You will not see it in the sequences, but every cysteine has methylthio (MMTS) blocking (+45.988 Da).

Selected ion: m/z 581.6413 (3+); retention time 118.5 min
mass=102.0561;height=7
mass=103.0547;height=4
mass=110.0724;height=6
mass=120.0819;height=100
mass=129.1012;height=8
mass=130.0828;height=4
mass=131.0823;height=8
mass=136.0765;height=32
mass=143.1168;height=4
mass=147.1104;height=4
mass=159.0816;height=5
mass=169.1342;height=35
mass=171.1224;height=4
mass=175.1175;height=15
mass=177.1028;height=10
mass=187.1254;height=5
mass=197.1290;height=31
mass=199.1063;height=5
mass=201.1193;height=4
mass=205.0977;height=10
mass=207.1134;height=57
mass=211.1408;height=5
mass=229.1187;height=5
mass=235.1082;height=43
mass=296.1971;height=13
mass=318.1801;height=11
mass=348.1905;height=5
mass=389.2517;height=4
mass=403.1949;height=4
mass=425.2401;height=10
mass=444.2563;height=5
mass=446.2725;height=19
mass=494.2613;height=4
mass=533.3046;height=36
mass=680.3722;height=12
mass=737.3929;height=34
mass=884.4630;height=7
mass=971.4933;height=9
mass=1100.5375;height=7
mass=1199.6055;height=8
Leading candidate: AYLPVVESFGFSGTLR - 0.99
Mods: none | Precursor error: -1.1 ppm | Matched intensity: 85% | Bond coverage: 12 of 15 | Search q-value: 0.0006 | Source protein: Tr-type G domain-containing protein (KY290_033912, A0ABQ7U3L4) | Observed mass: 1741.902 Da | Order taken from the database: A1-Y2, P4-V5, T14-L15
Ions assigned: imm E 102.0561, imm F 120.0819, imm Y 136.0765, int(PV-CO) 169.1342, y(1) 175.1175, int(FG-CO) 177.1028, int(PV) 197.1290, int(FG) 205.0977, a(2) 207.1134, int(VE) 229.1187, b(2) 235.1082, int(PVV) 296.1971, b(3) 348.1905, y(3) 389.2517, int(PVVE) 425.2401, y(4) 446.2725, y(5) 533.3046, y(6) 680.3722, y(7) 737.3929, y(8) 884.4630, y(9) 971.4933, y(10) 1100.5375, y(11) 1199.6055

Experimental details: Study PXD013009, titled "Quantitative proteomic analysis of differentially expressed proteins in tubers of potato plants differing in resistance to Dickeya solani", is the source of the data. The sample was obtained from Solanum tuberosum. Experimental condition: material: tuber tissue. Protein digestion was performed with trypsin. Mass spectrometer used: Q Exactive.